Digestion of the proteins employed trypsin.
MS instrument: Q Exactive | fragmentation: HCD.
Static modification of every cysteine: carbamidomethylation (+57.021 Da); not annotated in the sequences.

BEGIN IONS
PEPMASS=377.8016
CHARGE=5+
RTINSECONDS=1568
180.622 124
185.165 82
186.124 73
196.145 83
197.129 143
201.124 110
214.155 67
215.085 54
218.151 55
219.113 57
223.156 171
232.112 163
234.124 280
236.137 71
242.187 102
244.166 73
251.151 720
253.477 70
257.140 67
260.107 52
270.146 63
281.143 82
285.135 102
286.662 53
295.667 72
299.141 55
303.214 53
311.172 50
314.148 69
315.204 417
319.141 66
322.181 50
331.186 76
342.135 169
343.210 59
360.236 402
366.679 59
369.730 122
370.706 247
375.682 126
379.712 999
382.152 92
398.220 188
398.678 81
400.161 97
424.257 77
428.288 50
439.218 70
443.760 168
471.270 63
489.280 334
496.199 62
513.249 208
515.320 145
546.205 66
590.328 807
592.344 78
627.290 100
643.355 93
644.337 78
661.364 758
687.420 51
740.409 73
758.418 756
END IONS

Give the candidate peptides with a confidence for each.
LHFDNCVLKPATEGKR (high)

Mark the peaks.
y7 2+	379.71
y5	590.33
y6	661.36
y7	758.42
b2	251.15
y3	360.24
y4	489.28
y7-H2O 2+	370.71
b4	513.25
b3	398.22
a2	223.16
y8 2+	443.76
internal CV-CO	232.11
y3 2+	180.62
internal LK	242.19
internal HF	285.14
b5	627.29
internal HFD	400.16
y6-H2O	643.36
y6-NH3	644.34
y6 2+	331.19
y7-H2O	740.41
internal GK	186.12
y5 2+	295.67
y4-H2O 2+	236.14
y7 3+	253.48
b5 2+	314.15
internal HF-CO	257.14
y4-H2O	471.27
internal PAT	270.15
y3-NH3	343.21
y2	303.21
y5-H2O 2+	286.66
internal CV	260.11
y6-H2O 2+	322.18